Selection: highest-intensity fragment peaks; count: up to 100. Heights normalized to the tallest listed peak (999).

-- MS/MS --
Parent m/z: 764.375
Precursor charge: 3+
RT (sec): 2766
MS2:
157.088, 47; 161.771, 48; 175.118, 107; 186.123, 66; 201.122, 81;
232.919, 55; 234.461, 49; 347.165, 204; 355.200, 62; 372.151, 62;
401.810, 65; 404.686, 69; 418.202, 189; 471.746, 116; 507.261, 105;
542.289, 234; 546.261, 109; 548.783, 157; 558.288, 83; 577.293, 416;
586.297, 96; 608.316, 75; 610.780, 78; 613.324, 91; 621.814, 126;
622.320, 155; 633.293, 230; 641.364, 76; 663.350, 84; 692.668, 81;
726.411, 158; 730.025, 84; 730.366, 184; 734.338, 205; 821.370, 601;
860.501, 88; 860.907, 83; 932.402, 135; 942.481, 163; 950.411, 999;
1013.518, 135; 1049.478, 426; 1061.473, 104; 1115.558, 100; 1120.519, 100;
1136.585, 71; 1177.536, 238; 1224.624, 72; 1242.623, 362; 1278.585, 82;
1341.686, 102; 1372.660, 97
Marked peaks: y1 (175.12), y3 (347.17), b7-18(2+) (355.20), int QAGD (372.15), y4 (418.20), b9(2+) (471.75), b10(2+) (507.26), y5 (546.26), b11-18(2+) (548.78), b12-18(2+) (577.29), b12(2+) (586.30), b13(2+) (621.81), b13(2+)+i (622.32), y6 (633.29), y7 (734.34), y8 (821.37), y9-18 (932.40), b9 (942.48), y9 (950.41), b10 (1013.52), y10 (1049.48), y11 (1120.52), y12 (1177.54), b13-18 (1224.62), b13 (1242.62), y13 (1278.59), b14 (1341.69)
Leading candidate: K[+58.0055]AEGVALTNATGAVESTSQAGDR 65%

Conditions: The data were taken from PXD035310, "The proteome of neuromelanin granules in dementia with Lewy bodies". Sample species: Homo sapiens. The digest was prepared with trypsin. These are HCD spectra acquired on Orbitrap Fusion Lumos.